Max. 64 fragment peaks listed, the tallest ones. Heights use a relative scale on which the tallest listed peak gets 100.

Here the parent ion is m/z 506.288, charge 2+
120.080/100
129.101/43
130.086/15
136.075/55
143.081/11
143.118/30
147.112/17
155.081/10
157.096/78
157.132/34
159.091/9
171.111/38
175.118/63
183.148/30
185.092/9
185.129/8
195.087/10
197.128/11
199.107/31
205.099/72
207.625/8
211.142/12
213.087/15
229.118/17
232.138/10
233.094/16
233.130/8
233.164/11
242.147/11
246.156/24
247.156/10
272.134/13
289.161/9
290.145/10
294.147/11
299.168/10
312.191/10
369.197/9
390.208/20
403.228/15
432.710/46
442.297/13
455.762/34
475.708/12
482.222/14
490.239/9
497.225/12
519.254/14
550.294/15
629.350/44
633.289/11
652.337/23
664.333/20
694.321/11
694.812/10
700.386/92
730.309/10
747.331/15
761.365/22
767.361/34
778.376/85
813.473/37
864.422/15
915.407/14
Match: TPIAFLHGR
Reliability: 0.99
Molecular formula: C47H74N14O11
Calculated mass: 1010.5661 Da
Share of listed intensity explained: 31%
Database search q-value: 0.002
Source protein: Peptidase S9 prolyl oligopeptidase catalytic domain-containing protein (dpf-4, Q19086)
Taxon: Caenorhabditis elegans
Precursor neutral mass: 1010.561 Da
Explained peaks: Imm-F at 120.080; a(2) at 171.111; y(1) at 175.118; b(2) at 199.107; y(2) at 232.138; y(4)-NH3 2+ at 233.130; b(3) at 312.191; y(3) at 369.197; y(8) 2+ at 455.762; y(5) at 629.350; y(6) at 700.386; y(7) at 813.473

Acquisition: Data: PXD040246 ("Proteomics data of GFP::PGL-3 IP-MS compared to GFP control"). The sample is from Caenorhabditis elegans. Recorded for this sample: material: embryos; treatment: heat stress (26 °C); extract: GFP-Trap immunoprecipitation. The protease used was trypsin. Tandem mass spectra were obtained on Orbitrap Exploris 480 by means of HCD fragmentation.